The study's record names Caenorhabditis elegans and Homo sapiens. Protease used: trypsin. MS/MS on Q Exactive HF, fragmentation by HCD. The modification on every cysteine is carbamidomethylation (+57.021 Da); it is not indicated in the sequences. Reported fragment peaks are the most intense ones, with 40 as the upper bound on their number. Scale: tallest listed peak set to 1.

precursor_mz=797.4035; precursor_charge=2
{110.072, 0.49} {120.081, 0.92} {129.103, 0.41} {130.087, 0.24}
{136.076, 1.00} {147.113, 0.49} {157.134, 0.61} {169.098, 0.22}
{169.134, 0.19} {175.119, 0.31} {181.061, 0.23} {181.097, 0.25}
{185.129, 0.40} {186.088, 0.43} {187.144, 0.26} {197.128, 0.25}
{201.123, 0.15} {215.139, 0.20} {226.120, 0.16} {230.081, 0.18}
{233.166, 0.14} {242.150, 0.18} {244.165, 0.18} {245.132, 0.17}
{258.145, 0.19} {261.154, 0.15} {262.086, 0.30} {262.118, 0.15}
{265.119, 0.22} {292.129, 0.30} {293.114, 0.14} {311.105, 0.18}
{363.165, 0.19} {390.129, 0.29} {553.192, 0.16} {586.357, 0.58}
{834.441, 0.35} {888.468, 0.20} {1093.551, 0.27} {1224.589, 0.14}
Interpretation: AIGQMSSDFAPTLQK, 90%
Elemental formula: C69H112N18O23S; Theoretical neutral mass: 1592.7868 Da; Bond coverage: 6 of 14; Protein: Importin N-terminal domain-containing protein (imb-3, Q9N5V3); Position in protein: 419-433; Organism: Caenorhabditis elegans; Precursor neutral mass: 1592.792 Da
Fragment annotation:
- 120.081: imm(F)
- 129.103: y1-H2O
- 130.087: y1-NH3
- 147.113: y1
- 157.134: a2
- 185.129: b2
- 242.150: b3
- 258.145: y2-NH3
- 586.357: y5
- 1093.551: y10
- 1224.589: y11